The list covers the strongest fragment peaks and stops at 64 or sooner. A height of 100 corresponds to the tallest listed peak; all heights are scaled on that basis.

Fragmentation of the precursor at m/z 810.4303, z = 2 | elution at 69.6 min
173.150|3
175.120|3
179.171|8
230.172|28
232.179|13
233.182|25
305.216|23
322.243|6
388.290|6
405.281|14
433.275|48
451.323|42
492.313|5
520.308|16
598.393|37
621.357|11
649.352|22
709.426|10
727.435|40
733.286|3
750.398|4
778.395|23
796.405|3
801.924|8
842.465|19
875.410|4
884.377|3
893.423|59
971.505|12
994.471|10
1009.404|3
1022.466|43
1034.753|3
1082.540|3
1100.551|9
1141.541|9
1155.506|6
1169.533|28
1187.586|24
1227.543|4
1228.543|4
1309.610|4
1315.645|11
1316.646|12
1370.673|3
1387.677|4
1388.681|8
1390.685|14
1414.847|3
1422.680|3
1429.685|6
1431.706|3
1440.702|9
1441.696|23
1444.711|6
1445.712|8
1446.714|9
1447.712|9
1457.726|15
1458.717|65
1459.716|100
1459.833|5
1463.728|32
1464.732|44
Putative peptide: [TMTpro]-QSEEDEFK[TMTpro], 99%
Modifications: a TMTpro tag on the N-terminus and a TMTpro tag on K8 | Formula: C58[13C]14H112N12[15N]4O25 | Calculated mass: 1618.8336 Da | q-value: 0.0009 | Organism: Mus musculus | Measured neutral mass: 1618.846 Da | Order not shown by the fragments: none
Peak annotations: 451.32 [y1+], 598.39 [y2+], 727.44 [y3+], 842.47 [y4+], 971.51 [y5+], 1100.55 [y6+], 1187.59 [y7+], 433.28 [b1+], 520.31 [b2+], 649.35 [b3+], 778.40 [b4+], 893.42 [b5+], 1022.47 [b6+], 1169.53 [b7+], 709.43 [y3-H2O+], 1082.54 [y6-H2O+], 875.41 [b5-H2O+], 405.28 [a1+], 492.31 [a2+], 621.36 [a3+], 750.40 [a4+], 994.47 [a6+], 1141.54 [a7+], 305.22 [intact tag]

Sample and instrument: The biological material was derived from Mus musculus. The sample: run type: fraction series; material: hippocampus; fraction: 14. Proteins were subjected to digestion with trypsin. Run on Orbitrap Exploris 480, fragmented with HCD.